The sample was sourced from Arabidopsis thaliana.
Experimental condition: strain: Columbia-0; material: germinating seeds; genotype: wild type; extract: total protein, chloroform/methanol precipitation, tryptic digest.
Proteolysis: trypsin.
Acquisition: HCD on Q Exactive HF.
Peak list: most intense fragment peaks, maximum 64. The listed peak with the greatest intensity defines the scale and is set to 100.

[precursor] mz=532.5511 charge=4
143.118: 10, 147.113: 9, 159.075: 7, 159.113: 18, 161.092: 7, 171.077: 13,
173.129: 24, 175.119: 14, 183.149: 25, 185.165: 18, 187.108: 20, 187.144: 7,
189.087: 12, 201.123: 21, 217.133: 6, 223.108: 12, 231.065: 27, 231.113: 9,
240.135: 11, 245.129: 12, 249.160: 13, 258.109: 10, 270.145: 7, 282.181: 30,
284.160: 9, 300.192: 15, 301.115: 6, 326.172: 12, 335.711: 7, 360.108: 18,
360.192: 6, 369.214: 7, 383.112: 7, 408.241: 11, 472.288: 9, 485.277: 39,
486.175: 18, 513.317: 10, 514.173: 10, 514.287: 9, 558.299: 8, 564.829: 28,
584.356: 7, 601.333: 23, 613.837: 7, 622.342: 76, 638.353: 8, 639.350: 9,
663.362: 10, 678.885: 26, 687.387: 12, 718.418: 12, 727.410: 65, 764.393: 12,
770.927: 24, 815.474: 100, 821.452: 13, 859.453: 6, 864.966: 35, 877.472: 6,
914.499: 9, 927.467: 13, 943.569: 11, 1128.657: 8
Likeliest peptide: VSLVSTSPIDGQKPGTSGLRK
ID confidence: 99%
Other contenders: none found
PTMs: none | Chemical formula: C91H159N27O31 | Calculated monoisotopic mass: 2126.1695 Da | Mass error: +2.7 ppm | Explained intensity: 64% | Bond coverage: 13 of 20
Interpreted peaks: y1 147.113, int GT 159.075, a2 159.113, int ST-CO 161.092, int ST-H2O 171.077, int SL-CO 173.129, b2 187.108, int ST 189.087, int SL 201.123, b3-H2O 282.181, b3 300.192, int DGQ 301.115, int PID 326.172, y8^2 408.241, y9^2 472.288, y14^3 485.277, y15^3 514.287, y11^2 564.829, y12^2 622.342, int PIDGQK 639.350, y13^2 678.885, y7 718.418, y14^2 727.410, y15^2 770.927, y8 815.474, y16^2 821.452, y17^2 864.966, y18^2 914.499, y9 943.569, y11 1128.657